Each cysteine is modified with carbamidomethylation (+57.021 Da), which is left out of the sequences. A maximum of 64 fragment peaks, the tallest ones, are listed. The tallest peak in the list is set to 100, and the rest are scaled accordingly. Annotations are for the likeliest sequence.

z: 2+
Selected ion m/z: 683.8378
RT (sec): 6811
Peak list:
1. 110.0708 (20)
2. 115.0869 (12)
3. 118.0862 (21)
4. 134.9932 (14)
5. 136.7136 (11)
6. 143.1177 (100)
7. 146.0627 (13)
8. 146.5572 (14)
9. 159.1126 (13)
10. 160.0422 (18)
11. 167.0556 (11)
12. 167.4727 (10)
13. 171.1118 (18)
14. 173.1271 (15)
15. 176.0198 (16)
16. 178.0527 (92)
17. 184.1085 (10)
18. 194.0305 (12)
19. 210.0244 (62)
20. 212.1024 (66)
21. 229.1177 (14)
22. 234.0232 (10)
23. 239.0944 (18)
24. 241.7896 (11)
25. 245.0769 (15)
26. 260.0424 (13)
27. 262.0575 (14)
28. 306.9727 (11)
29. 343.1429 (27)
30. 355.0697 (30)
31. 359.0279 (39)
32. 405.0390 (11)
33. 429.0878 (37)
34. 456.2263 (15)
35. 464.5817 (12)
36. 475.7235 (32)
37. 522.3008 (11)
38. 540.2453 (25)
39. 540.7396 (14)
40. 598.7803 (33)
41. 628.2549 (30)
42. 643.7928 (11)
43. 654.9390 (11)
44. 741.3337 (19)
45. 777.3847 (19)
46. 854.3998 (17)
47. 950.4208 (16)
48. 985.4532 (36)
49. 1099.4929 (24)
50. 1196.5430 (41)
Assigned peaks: {"118.0862": "y1 +V", "628.2549": "y5", "741.3337": "y6 +L", "985.4532": "y8 +ML", "1099.4929": "y9 +N", "1196.5430": "y10 +P", "598.7803": "y10 2+", "171.1118": "b2 +GI", "229.1177": "y2-H2O", "143.1177": "a2", "343.1429": "int(PNM)", "456.2263": "int(IPNM)", "110.0708": "H immonium"}
Peptide: GIPNMLLHEDEV
Match probability: 0.99
PTMs: none; Calculated monoisotopic mass: 1365.6599 Da; Precursor error: +0.9 ppm; Matched intensity: 34%; Measured neutral mass: 1365.661 Da; Order not fixed by the main ion series: G1-I2, M5-L6, H8-E11

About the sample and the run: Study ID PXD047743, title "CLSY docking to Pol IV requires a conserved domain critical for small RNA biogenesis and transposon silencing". In terms of species, the sample is from Arabidopsis thaliana. Sample conditions: material: flowers, immunoprecipitated. Proteolysis: trypsin. Source instrument: Q Exactive.